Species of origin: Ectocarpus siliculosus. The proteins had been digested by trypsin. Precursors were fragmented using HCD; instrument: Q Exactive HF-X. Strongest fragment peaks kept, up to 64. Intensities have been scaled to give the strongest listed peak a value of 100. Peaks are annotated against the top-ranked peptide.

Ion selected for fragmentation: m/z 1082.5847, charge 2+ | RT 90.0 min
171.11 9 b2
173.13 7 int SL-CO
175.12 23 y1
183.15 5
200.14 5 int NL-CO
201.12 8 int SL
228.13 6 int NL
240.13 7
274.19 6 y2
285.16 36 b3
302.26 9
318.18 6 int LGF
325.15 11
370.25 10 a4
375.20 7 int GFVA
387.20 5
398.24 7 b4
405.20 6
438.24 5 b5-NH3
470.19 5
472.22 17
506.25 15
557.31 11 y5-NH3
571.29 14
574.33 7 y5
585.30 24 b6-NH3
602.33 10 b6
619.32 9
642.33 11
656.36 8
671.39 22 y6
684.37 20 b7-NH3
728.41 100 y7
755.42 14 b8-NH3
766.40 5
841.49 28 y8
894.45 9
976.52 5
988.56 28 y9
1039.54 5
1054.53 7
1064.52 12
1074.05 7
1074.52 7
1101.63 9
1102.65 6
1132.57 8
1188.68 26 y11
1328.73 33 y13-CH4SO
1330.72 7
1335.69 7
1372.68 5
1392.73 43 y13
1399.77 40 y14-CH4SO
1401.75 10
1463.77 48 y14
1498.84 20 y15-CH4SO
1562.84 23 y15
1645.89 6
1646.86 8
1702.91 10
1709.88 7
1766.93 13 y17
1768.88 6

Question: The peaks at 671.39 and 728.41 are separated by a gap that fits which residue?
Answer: For a gap of 57.02, the match is glycine (G), with residue mass 57.02.

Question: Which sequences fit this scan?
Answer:
1. LGNLGFVAGM(+15.99)SLFIGPSNVVR	99%

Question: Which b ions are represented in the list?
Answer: b2, b3, b4 and b6.

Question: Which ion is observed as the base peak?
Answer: m/z 728.41 is labelled y7, which refers to the last 7 residues (GPSNVVR), charge 1+.